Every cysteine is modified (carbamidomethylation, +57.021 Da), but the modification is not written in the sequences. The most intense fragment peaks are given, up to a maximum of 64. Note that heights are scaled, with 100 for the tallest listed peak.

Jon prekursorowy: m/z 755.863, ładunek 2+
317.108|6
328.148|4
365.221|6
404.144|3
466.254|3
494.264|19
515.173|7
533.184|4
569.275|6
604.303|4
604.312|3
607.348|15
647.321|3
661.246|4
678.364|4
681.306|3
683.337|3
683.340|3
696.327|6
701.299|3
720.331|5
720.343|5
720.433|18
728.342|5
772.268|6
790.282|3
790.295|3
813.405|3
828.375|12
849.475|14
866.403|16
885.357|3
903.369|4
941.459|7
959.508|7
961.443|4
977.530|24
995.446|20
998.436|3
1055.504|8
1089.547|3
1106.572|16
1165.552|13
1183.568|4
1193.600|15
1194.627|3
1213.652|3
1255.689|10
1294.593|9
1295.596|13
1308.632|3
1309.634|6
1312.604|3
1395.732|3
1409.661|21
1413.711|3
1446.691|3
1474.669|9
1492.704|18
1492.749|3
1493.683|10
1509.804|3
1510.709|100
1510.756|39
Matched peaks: 569.275 is y5 | 828.375 is y7 +MQ | 941.459 is y8 +L | 1055.504 is y9 +N | 1183.568 is y10 +Q | 1312.604 is y11 +E | 1409.661 is y12 +P | 328.148 is b3 +TPE | 683.337 is b6 +QNL | 1165.552 is y10-H2O | 1294.593 is y11-H2O | 696.327 is y12-H2O²⁺ | 1510.709 is prec | 1295.596 is y11-H2O M+1
Best hit: TPEQNLMQFMGSK
Confidence in the match: 99%
Explained intensity: 35%
Backbone bonds with an ion: 7 of 12
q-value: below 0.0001
Measured neutral mass: 1509.711 Da

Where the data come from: Biological source: Chryseobacterium nematophagum. Sample conditions: material: culture supernatant (secreted proteins); time: overnight culture; extract: TCA precipitation. The proteins underwent trypsin digestion. Recorded on timsTOF HT.